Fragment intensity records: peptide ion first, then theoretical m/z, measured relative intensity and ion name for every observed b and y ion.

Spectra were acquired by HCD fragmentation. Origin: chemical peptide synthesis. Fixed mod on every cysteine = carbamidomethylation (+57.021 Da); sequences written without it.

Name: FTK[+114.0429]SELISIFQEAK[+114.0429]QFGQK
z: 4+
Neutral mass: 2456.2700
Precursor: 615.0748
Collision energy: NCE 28
# Ion m/z;Int.;annotation
147.113;4;y1
249.123;3;b2
275.171;2;y2
332.193;8;y3
354.172;2;b5^2
410.714;8;b6^2
425.233;2;y6^2
442.226;2;y10^3
460.751;2;y7^2
467.256;4;b7^2
479.261;10;y4
479.921;2;y11^3
491.261;3;b3
508.932;1;y12^3
510.772;3;b8^2
525.272;2;y8^2
546.626;3;y13^3
578.293;2;b4
589.302;11;y9^2
607.320;10;y5
627.335;4;y15^3
662.836;59;y10^2
707.336;10;b5
719.378;23;y11^2
737.059;4;y17^3
762.894;100;y12^2
771.062;2;b18^3
819.436;24;y13^2
820.420;60;b6
849.458;8;y6
875.978;3;y14^2
920.495;11;y7
933.504;6;b7
1020.536;5;b8
1049.537;13;y8
1177.596;5;y9
1324.664;3;y10

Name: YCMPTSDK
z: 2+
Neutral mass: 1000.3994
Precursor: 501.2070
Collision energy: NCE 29
# Ion m/z;Int.;annotation
147.113;5;y1
262.140;4;y2
324.101;69;b2
349.172;13;y3
419.675;7;y7^2
450.219;9;y4
455.142;5;b3
547.272;96;y5
678.313;100;y6
838.343;42;y7

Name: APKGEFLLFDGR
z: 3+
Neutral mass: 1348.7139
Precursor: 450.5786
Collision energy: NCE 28
# Ion m/z;Int.;annotation
169.097;2;b2
175.119;3;y1
232.140;52;y2
247.622;9;y4^2
297.192;2;b3
304.164;8;y5^2
315.666;4;b6^2
347.167;34;y3
372.208;3;b7^2
483.256;6;b5
494.236;100;y4
591.319;1;y10^2
607.320;58;y5
630.325;50;b6
639.846;1;y11^2
720.404;3;y6
743.409;52;b7
856.493;7;b8

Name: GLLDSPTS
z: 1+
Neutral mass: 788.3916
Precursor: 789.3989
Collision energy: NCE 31
# Ion m/z;Int.;annotation
171.113;17;b2
207.098;10;y2
284.197;7;b3
304.150;100;y3
391.182;16;y4
399.224;7;b4
486.256;10;b5
684.356;4;b7

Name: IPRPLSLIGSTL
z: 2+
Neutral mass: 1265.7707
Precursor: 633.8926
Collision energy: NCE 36
# Ion m/z;Int.;annotation
132.102;11;y1
211.144;2;b2
233.150;40;y2
320.182;2;y3
332.711;5;b6^2
367.245;10;b3
389.253;7;b7^2
445.795;2;b8^2
464.298;1;b4
474.305;3;b9^2
490.287;1;y5
577.382;5;b5
664.414;32;b6
777.498;100;b7
890.582;40;b8
947.604;40;b9
1034.636;18;b10
1056.641;2;y10
1135.683;5;b11
1153.694;6;y11